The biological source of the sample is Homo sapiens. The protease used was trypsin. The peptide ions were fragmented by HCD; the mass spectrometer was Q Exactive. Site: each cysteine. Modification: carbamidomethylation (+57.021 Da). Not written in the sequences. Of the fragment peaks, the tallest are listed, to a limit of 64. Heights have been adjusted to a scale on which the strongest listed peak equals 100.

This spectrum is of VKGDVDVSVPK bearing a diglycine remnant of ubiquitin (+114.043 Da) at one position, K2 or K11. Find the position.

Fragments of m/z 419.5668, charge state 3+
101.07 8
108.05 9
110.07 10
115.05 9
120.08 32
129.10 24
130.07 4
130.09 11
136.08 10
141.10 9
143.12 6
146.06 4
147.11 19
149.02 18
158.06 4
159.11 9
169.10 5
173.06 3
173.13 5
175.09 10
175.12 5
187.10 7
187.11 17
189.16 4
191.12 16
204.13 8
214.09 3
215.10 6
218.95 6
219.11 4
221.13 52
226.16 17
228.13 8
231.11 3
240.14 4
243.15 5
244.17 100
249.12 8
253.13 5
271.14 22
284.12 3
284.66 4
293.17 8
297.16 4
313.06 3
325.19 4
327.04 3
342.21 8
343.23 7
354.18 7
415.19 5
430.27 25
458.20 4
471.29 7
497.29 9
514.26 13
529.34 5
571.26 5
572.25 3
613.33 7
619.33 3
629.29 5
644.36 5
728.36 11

The observation of y(1) at 147.11, y(2) at 244.17 and y(4) at 430.27 is consistent with K2 and inconsistent with K11. The site is K2, that is, VK(gg)GDVDVSVPK.

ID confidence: 99%
Fragment ions: 244.17 y(2) | 430.27 y(4) | 129.10 y(1)-H2O | 147.11 y(1) | 226.16 y(2)-H2O | 191.12 b(3)-H2O^2 | 514.26 b(4) | 728.36 b(6) | 130.09 y(1)-NH3 | 342.21 b(2) | 249.12 b(4)-NH3^2 | 343.23 y(3) | 613.33 b(5) | 529.34 y(5) | 644.36 y(6) | 415.19 int(K(gg)GD) | 325.19 b(2)-NH3